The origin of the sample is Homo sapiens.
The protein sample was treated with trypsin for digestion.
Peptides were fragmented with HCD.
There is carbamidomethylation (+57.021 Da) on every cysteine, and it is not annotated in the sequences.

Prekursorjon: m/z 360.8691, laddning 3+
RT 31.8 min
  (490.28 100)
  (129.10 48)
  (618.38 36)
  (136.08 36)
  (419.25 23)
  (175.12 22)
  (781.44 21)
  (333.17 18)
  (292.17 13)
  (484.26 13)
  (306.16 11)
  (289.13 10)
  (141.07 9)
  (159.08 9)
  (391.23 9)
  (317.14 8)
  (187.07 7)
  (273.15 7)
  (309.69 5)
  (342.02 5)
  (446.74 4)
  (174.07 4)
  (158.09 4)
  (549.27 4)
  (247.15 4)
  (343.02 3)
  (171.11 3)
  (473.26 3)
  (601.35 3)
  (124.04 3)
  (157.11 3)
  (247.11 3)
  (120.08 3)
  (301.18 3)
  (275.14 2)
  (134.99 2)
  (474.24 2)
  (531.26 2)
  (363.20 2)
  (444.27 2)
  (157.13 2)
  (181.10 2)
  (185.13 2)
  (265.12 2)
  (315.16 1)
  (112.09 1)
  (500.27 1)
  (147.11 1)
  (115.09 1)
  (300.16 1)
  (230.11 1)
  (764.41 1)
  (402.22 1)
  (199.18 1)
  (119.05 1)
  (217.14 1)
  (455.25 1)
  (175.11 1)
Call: IGEYKAIMR (secure, 99%)
Elemental formula: C48H81N13O13S; Theoretical neutral mass: 1079.5798 Da; Explained intensity: 71%; Source protein: Transcription factor SOX-5 (SOX5, P35711); Neutral mass: 1079.585 Da
Explained peaks: 490.28 y4, 618.38 y5, 136.08 imm Y, 419.25 y3, 175.12 y1, 781.44 y6, 292.17 int YK, 484.26 y8 2+, 306.16 y2, 289.13 y2-NH3, 159.08 int GE-CO, 391.23 y6 2+, 187.07 int GE, 309.69 y5 2+, 446.74 y7-H2O 2+, 158.09 y1-NH3, 171.11 b2, 473.26 y4-NH3, 601.35 y5-NH3, 157.11 y1-H2O, 301.18 y5-NH3 2+, 363.20 int YKA, 444.27 int KAIM, 157.13 int AI-CO, 185.13 int AI, 112.09 imm R-NH3, 300.16 b3, 764.41 y6-NH3, 402.22 y3-NH3